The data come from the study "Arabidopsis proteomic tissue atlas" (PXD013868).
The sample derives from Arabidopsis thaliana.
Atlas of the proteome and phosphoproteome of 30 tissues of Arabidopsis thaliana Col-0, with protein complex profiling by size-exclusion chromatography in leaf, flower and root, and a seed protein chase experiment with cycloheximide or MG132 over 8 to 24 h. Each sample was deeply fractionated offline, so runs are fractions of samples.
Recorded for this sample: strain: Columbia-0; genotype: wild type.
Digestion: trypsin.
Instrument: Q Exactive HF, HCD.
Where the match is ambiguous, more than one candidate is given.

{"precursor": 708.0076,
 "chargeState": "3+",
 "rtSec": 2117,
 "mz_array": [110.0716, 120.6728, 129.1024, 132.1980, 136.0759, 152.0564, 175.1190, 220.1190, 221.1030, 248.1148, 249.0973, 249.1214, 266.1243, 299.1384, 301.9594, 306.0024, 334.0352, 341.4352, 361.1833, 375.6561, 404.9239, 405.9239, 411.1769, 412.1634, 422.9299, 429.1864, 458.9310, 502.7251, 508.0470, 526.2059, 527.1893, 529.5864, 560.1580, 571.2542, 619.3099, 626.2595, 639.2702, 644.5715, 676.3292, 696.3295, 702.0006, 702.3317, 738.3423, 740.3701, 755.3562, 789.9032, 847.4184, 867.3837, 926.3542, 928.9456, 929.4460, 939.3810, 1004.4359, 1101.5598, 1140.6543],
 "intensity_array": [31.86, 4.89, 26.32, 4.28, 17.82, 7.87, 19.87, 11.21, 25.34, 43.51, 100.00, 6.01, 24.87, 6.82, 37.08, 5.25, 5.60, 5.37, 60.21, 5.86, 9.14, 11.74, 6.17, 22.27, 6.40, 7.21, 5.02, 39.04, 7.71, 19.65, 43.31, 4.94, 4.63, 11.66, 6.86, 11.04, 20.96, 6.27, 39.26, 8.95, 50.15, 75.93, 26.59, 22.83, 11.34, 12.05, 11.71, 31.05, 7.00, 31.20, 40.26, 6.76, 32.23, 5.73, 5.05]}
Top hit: QHYDVKPIHHEVYDGER
Confidence: near certain, 99%
Not ruled out: n/a
Formula: C94H136N28O29
Precursor error: -0.9 ppm
Share of listed intensity explained: 77%
Bonds covered: 12 of 16
Neutral mass: 2121.001 Da
Stretches of unproven order: Q1-H2, P7-I8, Y13-D14, G15-E16
Ions assigned: imm H at 110.0716, imm Y at 136.0759, y1 at 175.1190, b2-H2O at 248.1148, b2-NH3 at 249.0973, b2 at 266.1243, y3 at 361.1833, b3-H2O at 411.1769, b3-NH3 at 412.1634, b3 at 429.1864, y8^2 at 502.7251, b4-H2O at 526.2059, b4-NH3 at 527.1893, y9^2 at 571.2542, b10-H2O^2 at 619.3099, b5-NH3 at 626.2595, y5 at 639.2702, y11^2 at 676.3292, precursor-H2O^3 at 702.0006, precursor-NH3^3 at 702.3317, y6 at 738.3423, y12^2 at 740.3701, y13^2 at 789.9032, y14^2 at 847.4184, y7 at 867.3837, y15^2 at 928.9456, y15^2+i at 929.4460, y8 at 1004.4359